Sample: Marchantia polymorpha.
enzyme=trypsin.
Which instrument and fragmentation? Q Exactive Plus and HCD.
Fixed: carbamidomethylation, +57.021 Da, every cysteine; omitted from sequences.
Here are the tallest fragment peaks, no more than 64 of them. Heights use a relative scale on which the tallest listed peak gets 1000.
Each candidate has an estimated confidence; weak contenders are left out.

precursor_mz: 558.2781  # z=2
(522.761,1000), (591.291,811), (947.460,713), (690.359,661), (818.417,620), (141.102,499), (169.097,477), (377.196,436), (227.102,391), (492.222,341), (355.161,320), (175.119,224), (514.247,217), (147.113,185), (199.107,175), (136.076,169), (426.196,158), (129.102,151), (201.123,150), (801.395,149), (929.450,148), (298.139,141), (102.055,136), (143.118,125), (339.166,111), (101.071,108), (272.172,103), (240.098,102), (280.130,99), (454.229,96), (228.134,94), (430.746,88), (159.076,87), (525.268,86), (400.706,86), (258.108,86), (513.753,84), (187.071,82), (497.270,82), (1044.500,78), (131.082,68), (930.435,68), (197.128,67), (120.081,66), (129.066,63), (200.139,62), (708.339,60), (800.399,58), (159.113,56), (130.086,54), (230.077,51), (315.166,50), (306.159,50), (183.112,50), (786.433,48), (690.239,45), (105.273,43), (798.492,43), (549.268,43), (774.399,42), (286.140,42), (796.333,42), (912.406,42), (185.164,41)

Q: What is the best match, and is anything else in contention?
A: APEQVVDAMR
Posterior probability: 99%

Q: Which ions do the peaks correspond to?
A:
y1 175.119
y2 306.159
y3 377.196
y4 492.222
y5 591.291
y6 690.359
y7 818.417
y8 947.460
y9^2+ 522.761
b2 169.097
b3 298.139
b4 426.196
b5 525.268
y7-H2O 800.399
y7-NH3 801.395
y7-H2O^2+ 400.706
y8-H2O 929.450
y8-NH3 930.435
y9-H2O^2+ 513.753
y9-NH3^2+ 514.247
b3-H2O 280.130
a2 141.102
a5 497.270
precursor-H2O^2+ 549.268
int. DA-CO 159.076
int. DA 187.071
int. PE-CO 199.107
int. QV-CO 200.139
int. PE 227.102
int. QV 228.134
int. EQ-H2O 240.098
int. EQ 258.108
int. VDA 286.140
int. PEQ 355.161
int. PEQV 454.229
imm(Q) 101.071
imm(E) 102.055

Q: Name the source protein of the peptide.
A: Uncharacterized protein (AXG93_4601s1160, A0A176VZ45), residues 251 to 260 (not unique: other genes encoding it, 1).

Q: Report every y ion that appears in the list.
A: y1, y2, y3, y4, y5, y6, y7, y8 and y9.